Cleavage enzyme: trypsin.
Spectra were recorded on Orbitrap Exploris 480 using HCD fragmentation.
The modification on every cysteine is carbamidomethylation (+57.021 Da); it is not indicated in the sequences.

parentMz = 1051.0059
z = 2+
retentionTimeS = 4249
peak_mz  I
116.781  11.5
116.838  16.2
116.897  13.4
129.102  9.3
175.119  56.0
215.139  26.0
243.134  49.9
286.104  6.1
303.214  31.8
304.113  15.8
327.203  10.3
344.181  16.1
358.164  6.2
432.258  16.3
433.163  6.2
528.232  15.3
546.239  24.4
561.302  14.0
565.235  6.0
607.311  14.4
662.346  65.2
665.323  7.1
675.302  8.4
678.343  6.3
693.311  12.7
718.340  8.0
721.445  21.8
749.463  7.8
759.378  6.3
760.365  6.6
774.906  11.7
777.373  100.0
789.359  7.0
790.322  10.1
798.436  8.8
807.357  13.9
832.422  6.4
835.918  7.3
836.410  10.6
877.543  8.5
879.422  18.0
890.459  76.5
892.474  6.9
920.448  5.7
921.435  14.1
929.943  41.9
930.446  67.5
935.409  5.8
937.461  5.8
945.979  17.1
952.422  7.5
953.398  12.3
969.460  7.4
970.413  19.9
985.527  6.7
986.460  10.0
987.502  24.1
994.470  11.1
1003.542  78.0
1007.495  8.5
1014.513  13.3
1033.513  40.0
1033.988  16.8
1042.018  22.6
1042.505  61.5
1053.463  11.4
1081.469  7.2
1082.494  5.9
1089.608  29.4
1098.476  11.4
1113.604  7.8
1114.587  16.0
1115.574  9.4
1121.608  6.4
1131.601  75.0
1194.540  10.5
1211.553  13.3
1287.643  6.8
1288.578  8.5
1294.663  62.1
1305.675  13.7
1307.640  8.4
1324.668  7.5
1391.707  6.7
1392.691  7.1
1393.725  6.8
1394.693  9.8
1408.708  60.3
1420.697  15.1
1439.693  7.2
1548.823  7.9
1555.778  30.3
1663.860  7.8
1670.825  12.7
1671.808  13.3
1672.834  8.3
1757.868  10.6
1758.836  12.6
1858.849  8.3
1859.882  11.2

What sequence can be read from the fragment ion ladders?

A neutral mass of 2099.997 Da follows from the precursor at m/z 1051.0059 with charge 2+.

Start at 19.018 (water plus a proton) and follow the y series from the C-terminus:
y1 175.119: +156.101 = R
y2 303.214: +128.095 = K
y3 432.258: +129.044 = E
y4 561.302: +129.044 = E
y5 662.346: +101.044 = T
y6 777.373: +115.027 = D
y7 890.459: +113.086 = L/I
y8 1003.542: +113.083 = L/I
y9 1131.601: +128.059 = Q
y10 1294.663: +163.062 = Y
y11 1408.708: +114.045 = N
y12 1555.778: +147.070 = F
y13 1670.825: +115.047 = D
Intact peptide (MH+) less the final y ion: 430.18 = a stretch that the mass alone does not identify

b series (read from the N-terminus; start 1.007, a proton):
b2 243.134: +242.127 = a gap that fits E + L/I, or K + N (order open)
b3 344.181: +101.047 = T
b5 546.239: +202.058 = a gap that fits A + M, or D + S (order open)
b6 693.311: +147.072 = F
b7 807.357: +114.046 = N
b8 970.413: +163.056 = Y
b9 1098.476: +128.063 = Q
b10 1211.553: +113.077 = L/I

b 344.181 plus y 1670.825 differs from the neutral mass plus two protons by 87.01 = S

Together the steps give <gap 242.127>TSDFNYQLLDTEEKR, with each open stretch written as its mass. Read L as L or I.

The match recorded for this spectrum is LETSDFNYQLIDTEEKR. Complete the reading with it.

242.127 Da is LE, whose residues add up to 242.127.
Peptide mass: 2100.001 Da (calculated).

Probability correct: 99%
Assigned peaks:
- 175.119: y1+
- 303.214: y2+
- 432.258: y3+
- 561.302: y4+
- 662.346: y5+
- 777.373: y6+
- 890.459: y7+
- 1003.542: y8+
- 1131.601: y9+
- 1294.663: y10+
- 1408.708: y11+
- 1555.778: y12+
- 1670.825: y13+
- 835.918: y13++
- 879.422: y14++
- 929.943: y15++
- 994.470: y16++
- 243.134: b2+
- 344.181: b3+
- 546.239: b5+
- 693.311: b6+
- 807.357: b7+
- 970.413: b8+
- 1098.476: b9+
- 1211.553: b10+
- 1439.693: b12+
- 985.527: y8-H2O+
- 1113.604: y9-H2O+
- 1114.587: y9-NH3+
- 921.435: y15-NH3++
- 528.232: b5-H2O+
- 675.302: b6-H2O+
- 790.322: b7-NH3+
- 952.422: b8-H2O+
- 953.398: b8-NH3+
- 1194.540: b10-NH3+
- 215.139: a2+
- 1042.018: precursor-H2O++
- 1042.505: precursor-NH3++
- 286.104: internal-TSD-H2O
- 304.113: internal-TSD
- 930.446: y15++ 13C